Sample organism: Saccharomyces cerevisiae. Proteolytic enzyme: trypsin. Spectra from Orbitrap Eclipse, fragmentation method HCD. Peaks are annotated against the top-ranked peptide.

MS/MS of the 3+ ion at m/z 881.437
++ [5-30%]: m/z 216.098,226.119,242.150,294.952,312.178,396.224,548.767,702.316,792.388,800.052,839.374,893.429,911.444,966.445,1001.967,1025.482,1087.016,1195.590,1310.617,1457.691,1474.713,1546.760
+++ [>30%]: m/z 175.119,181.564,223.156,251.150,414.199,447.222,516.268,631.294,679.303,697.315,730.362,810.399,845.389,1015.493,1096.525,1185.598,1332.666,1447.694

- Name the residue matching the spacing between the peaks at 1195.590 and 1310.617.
  Observed difference: 115.027. Matching residue: aspartate (D). Residue mass: 115.027.

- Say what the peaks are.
  175.119 [y1]; 312.178 [y2]; 516.268 [y4]; 631.294 [y5]; 730.362 [y6]; 845.389 [y7]; 1015.493 [y8]; 1185.598 [y9]; 1332.666 [y10]; 1447.694 [y11]; 1546.760 [y12]; 251.150 [b2]; 697.315 [b6]; 810.399 [b7]; 911.444 [b8]; 1025.482 [b9]; 1096.525 [b10]; 548.767 [b10++]; 1195.590 [b11]; 1310.617 [b12]; 1457.691 [b13]; 679.303 [b6-H2O]; 792.388 [b7-H2O]; 893.429 [b8-H2O]; 447.222 [b8-H2O++]; 223.156 [a2]; 216.098 [int. TN]

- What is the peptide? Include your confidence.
  HLDETTITNAVDFK(+42.01)K(+42.01)DVDGFHR
ID confidence: probable, 90%

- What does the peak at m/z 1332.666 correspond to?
  m/z 1332.666 is assigned as y10, that is, the last 10 residues (FKKDVDGFHR), charge 1+.

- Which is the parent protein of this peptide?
  C-1-tetrahydrofolate synthase, mitochondrial (MIS1, P09440), residues 137 to 158.

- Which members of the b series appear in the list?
  b2, b6, b7, b8, b9, b10, b11, b12 and b13.

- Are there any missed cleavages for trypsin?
  Missed cleavages: none.